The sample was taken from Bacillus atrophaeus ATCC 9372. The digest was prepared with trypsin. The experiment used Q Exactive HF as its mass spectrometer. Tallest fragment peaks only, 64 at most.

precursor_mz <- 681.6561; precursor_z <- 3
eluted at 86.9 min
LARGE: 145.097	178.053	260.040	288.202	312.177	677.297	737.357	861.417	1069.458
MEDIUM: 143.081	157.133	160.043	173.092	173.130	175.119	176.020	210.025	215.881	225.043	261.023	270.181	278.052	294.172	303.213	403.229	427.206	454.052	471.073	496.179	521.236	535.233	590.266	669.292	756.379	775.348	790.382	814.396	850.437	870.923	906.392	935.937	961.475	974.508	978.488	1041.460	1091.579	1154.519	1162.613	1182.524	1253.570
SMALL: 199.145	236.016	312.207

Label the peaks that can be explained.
[(175.119, "y1"), (312.177, "y2"), (427.206, "y3"), (590.266, "y4"), (677.297, "y5"), (790.382, "y6"), (861.417, "y7"), (974.508, "y8"), (775.348, "b6"), (906.392, "b7"), (1069.458, "b8"), (535.233, "b8(2+)"), (1182.524, "b9"), (1253.570, "b10"), (1041.460, "a8")]

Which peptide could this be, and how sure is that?
FENRPMMYIALSYDHR - confident, 99%

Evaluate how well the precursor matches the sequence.
The computed m/z is 681.6574; the error is therefore -1.8 ppm.